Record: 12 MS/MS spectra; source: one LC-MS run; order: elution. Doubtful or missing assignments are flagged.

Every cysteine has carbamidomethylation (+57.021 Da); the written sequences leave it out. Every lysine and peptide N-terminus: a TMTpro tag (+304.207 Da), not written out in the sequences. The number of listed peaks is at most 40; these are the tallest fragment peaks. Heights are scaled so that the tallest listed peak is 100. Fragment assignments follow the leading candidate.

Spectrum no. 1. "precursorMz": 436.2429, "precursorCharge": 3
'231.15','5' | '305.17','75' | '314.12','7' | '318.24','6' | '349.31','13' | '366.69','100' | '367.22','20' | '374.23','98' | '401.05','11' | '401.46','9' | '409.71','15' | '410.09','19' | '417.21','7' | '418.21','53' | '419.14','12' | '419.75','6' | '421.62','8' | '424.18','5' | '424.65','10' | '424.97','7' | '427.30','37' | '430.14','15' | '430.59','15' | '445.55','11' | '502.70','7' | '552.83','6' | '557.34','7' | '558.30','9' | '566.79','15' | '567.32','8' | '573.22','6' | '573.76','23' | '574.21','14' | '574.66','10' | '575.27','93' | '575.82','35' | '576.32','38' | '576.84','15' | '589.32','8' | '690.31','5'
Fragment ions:
417.21,y3
575.27,y5
690.31,y6
231.15,b1(2+)
366.69,b4(2+)
410.09,b5(2+)
502.70,b7(2+)
566.79,b8(2+)
401.46,b5-18(2+)
589.32,a3
430.59,precursor-18(3+)
Best candidate: RGVDSANQR [0.90]

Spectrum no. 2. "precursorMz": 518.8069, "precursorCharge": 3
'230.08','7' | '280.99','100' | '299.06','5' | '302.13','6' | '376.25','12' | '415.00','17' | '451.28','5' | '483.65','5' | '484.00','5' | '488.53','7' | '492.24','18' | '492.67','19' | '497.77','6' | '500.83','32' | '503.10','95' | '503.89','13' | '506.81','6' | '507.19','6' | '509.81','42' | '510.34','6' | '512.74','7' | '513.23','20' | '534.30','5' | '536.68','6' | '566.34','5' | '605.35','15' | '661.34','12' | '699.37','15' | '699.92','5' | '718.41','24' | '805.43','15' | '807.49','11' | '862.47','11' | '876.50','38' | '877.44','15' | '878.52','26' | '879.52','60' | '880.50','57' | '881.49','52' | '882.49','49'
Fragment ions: no assignments
Best candidate: no confident match

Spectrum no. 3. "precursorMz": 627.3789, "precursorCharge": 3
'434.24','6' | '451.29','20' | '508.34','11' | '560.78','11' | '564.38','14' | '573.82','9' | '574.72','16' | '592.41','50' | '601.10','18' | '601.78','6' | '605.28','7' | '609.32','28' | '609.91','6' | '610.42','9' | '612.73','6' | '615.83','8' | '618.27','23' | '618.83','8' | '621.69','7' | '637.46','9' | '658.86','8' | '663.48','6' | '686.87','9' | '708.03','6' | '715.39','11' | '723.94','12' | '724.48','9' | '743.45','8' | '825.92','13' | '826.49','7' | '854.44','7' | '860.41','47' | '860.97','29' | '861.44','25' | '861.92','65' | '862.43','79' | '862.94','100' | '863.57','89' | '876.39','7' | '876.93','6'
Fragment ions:
451.29,y1
564.38,y2
663.48,y3
723.94,y12(2+)
609.32,b10(2+)
658.86,b11(2+)
Best candidate: EGGRTVGAGQVIK [0.55] / something unlisted [0.45]

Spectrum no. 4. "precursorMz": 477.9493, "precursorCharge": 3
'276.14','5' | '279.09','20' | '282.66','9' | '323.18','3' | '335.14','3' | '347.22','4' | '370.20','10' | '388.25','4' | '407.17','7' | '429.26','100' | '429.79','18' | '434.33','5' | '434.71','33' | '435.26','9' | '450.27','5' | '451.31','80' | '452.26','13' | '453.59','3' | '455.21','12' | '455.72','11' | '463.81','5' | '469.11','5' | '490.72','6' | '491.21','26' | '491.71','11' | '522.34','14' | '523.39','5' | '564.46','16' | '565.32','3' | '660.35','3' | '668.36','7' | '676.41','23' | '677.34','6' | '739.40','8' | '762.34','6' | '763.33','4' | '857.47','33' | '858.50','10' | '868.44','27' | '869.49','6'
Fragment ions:
451.31,y1
564.46,y2
282.66,y2(2+)
347.22,y3(2+)
668.36,b3
739.40,b4
370.20,b4(2+)
868.44,b5
434.71,b5(2+)
491.21,b6(2+)
434.33,y1-17
676.41,y3-17
452.26,y1+i
565.32,y2+i
677.34,y3-17+i
869.49,b5+i
Best candidate: YAEAELK [0.75] / something unlisted [0.25]

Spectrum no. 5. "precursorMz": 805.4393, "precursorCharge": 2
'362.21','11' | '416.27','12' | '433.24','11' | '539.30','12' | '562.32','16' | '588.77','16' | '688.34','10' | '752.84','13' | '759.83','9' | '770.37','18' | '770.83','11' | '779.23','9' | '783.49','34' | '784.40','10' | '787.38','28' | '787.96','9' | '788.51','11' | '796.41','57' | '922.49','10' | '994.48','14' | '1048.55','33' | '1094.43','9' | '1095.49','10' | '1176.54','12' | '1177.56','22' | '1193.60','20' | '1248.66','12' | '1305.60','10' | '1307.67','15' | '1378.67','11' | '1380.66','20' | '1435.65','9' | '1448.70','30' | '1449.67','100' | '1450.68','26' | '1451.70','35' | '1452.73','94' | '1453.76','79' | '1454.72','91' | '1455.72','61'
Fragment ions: no assignments
Best candidate: unidentified

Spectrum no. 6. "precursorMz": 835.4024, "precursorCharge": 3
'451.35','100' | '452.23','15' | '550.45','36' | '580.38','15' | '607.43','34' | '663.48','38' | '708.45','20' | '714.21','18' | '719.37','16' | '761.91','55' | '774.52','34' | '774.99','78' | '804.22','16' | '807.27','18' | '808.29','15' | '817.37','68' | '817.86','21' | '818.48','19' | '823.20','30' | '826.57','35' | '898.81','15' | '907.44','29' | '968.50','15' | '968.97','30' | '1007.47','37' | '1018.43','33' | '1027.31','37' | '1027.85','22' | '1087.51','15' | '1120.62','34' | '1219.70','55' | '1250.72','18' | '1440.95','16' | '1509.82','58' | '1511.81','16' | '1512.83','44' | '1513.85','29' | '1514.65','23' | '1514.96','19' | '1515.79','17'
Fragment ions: no assignments
Best candidate: unidentified

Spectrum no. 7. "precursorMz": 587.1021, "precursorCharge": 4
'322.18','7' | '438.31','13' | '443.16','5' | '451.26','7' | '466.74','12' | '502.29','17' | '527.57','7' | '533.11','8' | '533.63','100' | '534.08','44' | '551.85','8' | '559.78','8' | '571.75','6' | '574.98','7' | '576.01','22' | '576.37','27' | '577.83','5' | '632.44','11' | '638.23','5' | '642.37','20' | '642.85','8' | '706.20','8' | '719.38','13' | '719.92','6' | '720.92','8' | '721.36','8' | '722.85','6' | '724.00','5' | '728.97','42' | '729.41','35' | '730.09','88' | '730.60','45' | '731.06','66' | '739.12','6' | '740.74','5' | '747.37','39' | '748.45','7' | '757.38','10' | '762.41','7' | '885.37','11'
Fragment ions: no assignments
Best candidate: no reliable match

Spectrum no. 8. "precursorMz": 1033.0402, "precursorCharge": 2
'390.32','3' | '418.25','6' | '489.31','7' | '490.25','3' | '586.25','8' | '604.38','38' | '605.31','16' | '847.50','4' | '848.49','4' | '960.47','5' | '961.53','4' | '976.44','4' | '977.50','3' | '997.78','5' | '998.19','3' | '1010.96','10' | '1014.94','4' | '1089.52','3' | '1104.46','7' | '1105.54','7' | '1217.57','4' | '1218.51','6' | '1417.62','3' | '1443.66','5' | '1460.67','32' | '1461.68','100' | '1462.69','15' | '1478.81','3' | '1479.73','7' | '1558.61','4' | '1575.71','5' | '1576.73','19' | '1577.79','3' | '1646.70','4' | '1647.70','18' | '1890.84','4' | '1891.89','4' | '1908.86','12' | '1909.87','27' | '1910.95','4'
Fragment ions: no assignments
Best candidate: not identified

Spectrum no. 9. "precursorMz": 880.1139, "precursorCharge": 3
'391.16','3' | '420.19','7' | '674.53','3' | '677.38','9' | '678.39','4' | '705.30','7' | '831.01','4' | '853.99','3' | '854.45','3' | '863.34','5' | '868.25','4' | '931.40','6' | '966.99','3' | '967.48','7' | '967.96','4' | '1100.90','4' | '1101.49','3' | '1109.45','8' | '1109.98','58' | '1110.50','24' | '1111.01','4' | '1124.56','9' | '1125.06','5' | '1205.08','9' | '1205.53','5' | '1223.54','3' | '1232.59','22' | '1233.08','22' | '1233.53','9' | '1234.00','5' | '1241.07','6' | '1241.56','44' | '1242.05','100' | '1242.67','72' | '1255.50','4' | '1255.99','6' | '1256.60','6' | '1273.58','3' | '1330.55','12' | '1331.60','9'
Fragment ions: no assignments
Best candidate: no confident match

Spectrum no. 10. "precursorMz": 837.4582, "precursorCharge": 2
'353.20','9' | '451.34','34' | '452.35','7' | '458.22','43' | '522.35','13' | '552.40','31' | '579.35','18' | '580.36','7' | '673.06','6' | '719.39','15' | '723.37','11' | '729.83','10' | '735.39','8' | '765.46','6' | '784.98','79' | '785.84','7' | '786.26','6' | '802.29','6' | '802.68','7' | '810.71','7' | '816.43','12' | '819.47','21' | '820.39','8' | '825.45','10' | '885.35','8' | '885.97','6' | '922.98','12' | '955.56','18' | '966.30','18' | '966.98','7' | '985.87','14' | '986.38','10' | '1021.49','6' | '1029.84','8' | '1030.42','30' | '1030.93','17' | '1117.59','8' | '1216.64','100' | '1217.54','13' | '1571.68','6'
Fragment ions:
458.22,y5
955.56,y9
719.39,b4
816.43,b5
1117.59,b7
1216.64,b8
1217.54,b8+i
Best candidate: TEALPDWVPVGVS [0.75] / something unlisted [0.25]

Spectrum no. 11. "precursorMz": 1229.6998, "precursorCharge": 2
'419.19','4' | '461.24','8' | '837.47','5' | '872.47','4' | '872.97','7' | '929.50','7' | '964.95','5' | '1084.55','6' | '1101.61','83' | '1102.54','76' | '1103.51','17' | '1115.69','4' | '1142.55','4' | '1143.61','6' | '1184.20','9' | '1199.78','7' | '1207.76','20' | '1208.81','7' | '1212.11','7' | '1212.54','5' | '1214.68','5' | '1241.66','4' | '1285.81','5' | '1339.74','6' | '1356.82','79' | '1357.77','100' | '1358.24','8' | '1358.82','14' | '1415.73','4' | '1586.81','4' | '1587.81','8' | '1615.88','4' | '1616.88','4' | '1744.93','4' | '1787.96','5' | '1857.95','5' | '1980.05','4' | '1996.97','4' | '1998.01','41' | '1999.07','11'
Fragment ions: no assignments
Best candidate: no reliable match

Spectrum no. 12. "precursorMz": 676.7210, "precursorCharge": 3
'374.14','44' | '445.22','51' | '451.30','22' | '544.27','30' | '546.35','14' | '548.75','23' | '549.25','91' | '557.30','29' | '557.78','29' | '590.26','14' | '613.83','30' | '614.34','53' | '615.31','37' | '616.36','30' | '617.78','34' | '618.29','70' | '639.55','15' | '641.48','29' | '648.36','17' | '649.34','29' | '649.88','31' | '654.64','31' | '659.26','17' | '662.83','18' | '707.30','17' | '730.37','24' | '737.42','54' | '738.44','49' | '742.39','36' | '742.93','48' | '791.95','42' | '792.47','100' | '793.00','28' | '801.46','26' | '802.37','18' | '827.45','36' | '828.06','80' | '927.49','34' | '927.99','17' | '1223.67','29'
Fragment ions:
374.14,y3
445.22,y4
544.27,y5
730.37,y7
801.46,y8
546.35,b3
557.30,b8(2+)
614.34,b9(2+)
649.88,b10(2+)
707.30,b11(2+)
742.39,b12(2+)
791.95,b13(2+)
827.45,b14(2+)
927.49,b16(2+)
Best candidate: LGAEPVELLADAVAQAR with an M+1 precursor [0.90]

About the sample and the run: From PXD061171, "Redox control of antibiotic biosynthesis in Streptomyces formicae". Sample source (organism): Streptomyces formicae. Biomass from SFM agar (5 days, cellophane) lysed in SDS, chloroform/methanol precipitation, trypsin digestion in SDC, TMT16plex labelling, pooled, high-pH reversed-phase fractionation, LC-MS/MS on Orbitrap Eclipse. Recorded for this sample: material: whole-cell biomass; medium: SFM agar; time: 5 days growth. Enzyme: trypsin. Peptides were fragmented with CID and the spectra were recorded on Orbitrap Eclipse. Fragment m/z values are accurate only to about 0.5.